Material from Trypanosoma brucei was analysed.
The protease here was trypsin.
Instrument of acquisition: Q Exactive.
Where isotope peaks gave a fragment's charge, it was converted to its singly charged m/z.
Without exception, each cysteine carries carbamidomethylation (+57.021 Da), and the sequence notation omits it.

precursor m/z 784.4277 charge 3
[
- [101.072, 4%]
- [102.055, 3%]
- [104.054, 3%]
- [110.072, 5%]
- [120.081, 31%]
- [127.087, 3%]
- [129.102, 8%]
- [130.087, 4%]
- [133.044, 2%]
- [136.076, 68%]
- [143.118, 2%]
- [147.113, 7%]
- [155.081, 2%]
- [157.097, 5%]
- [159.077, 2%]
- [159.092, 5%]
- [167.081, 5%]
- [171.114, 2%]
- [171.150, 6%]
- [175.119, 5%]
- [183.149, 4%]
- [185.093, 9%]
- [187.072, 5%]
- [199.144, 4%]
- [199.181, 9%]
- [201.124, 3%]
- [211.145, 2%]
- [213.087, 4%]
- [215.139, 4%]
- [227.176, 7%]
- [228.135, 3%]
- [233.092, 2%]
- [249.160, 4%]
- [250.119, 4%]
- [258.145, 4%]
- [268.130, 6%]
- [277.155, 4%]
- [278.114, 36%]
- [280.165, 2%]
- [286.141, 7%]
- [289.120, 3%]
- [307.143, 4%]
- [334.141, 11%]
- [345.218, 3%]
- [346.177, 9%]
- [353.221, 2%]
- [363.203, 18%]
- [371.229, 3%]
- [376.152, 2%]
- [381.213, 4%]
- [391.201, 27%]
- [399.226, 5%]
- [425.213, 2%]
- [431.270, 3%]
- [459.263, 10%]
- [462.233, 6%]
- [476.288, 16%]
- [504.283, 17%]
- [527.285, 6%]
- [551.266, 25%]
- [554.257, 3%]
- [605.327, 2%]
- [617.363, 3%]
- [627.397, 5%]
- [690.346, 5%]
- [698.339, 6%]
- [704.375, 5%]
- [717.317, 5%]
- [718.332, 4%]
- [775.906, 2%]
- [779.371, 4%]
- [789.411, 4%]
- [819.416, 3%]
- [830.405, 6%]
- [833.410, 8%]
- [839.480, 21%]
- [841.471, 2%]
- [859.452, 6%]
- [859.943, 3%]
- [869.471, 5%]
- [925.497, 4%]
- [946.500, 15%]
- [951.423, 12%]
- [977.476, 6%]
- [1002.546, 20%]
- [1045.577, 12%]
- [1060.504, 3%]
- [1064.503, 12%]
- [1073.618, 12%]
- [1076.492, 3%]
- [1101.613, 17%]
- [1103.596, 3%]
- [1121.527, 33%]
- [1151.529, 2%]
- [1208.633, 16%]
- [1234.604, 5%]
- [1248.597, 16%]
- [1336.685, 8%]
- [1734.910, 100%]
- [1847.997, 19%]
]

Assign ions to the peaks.
147.113 [y1]; 462.233 [y3]; 704.375 [y5]; 833.410 [y6]; 946.500 [y7]; 1045.577 [y8]; 1208.633 [y9]; 1336.685 [y10]; 775.906 [y12^2]; 819.416 [y13^2]; 1734.910 [y14]; 1847.997 [y15]; 278.114 [b3]; 391.201 [b4]; 504.283 [b5]; 617.363 [b6]; 129.102 [y1-18]; 130.087 [y1-17]; 258.145 [y2-18]; 859.452 [y14-17^2]; 250.119 [a3]; 363.203 [a4]; 476.288 [a5]; 157.097 [internal PS-28]; 167.081 [internal PS-18]; 183.149 [internal IP-28]; 185.093 [internal PS]; 199.181 [internal LL-28]; 211.145 [internal IP]; 215.139 [internal TL]; 227.176 [internal LL]; 249.160 [internal YL-28]; 268.130 [internal PST-18]; 277.155 [internal YL]; 286.141 [internal PST]; 399.226 [internal IPST]; 527.285 [internal PSTLQ]; 690.346 [internal PSTLQY]; 101.072 [immonium Q]; 102.055 [immonium E]; 136.076 [immonium Y]; 159.092 [immonium W]

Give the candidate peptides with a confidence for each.
GGYLLIPSTLQYVIENKWEK
Est. probability: 0.99

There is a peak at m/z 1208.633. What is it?
The peak at m/z 1208.633 is y9: the last 9 residues (YVIENKWEK), charge 1+.